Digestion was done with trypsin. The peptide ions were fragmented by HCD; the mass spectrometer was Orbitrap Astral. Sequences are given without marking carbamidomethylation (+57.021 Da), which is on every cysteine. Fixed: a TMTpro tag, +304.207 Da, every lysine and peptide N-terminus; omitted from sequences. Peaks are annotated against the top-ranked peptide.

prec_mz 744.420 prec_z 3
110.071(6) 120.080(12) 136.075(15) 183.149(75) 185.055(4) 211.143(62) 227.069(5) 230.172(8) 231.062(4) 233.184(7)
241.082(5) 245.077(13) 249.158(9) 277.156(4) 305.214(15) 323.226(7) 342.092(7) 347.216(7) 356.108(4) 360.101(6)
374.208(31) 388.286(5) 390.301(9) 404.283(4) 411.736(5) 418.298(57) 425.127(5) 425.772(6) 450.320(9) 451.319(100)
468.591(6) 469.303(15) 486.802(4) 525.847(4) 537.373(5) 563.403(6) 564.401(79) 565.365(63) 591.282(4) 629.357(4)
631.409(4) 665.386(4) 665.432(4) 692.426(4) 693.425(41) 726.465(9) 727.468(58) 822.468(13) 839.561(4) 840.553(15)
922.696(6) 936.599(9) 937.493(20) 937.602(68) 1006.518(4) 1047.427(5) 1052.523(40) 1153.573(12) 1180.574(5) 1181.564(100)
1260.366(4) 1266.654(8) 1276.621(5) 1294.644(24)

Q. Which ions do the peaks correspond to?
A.
- 120.080: immonium F
- 136.075: immonium Y
- 183.149: int IP-CO
- 211.143: int IP
- 231.062: int DD
- 245.077: int ED
- 249.158: int LY-CO
- 277.156: int LY
- 305.214: tag ion
- 342.092: int EDD-H2O
- 360.101: int EDD
- 374.208: int PLY
- 390.301: a1
- 418.298: b1
- 451.319: y1
- 469.303: y5(2+)
- 525.847: y6(2+)
- 537.373: a2
- 564.401: y2
- 565.365: b2
- 665.432: a3
- 693.425: b3
- 727.468: y3
- 822.468: b4
- 840.553: y4
- 937.493: b5
- 937.602: y5
- 1052.523: b6
- 1153.573: a7
- 1181.564: b7
- 1266.654: a8
- 1294.644: b8

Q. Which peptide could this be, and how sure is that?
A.
1) LFQEDDEIPLYLK 99%

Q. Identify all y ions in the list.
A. y1, y2, y3, y4, y5 and y6.